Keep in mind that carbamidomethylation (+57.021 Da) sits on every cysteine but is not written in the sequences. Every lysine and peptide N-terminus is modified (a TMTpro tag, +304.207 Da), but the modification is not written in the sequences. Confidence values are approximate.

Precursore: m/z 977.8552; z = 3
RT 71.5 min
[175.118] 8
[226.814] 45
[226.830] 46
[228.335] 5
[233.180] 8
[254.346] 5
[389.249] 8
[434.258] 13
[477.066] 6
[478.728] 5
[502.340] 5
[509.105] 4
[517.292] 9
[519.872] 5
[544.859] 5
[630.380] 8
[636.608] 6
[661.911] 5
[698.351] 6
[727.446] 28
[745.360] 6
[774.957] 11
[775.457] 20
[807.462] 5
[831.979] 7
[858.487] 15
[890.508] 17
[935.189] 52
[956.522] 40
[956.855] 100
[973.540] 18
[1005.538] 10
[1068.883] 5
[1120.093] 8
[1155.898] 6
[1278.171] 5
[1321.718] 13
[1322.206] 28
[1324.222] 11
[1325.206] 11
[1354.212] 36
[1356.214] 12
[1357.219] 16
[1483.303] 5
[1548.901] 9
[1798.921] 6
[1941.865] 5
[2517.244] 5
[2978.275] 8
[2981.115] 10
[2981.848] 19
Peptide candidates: {"EM(+15.99)LLDAM(+15.99)ENPEKYPQLTIR": "confident"}
Formula: C116[13C]14H213N27[15N]4O40S2; Monoisotopic mass: 2930.5379 Da; Matched intensity: 45%; Bond coverage: 11 of 18
Marked peaks: 175.118 [y1]; 389.249 [y3]; 502.340 [y4]; 727.446 [y6]; 890.508 [y7]; 661.911 [y8++]; 1548.901 [y10]; 774.957 [y10++]; 831.979 [y11++]; 1005.538 [y14++]; 434.258 [b1]; 807.462 [b4]; 973.540 [y14-CH4SO++]; 517.292 [b2-CH4SO]; 630.380 [b3-CH4SO]; 858.487 [b5-CH4SO]; 956.522 [precursor-CH4SO+++]; 775.457 [y10++ isotope]; 956.855 [precursor-CH4SO+++ isotope]

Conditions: Digestion: trypsin. Spectra were acquired on Orbitrap Fusion Lumos.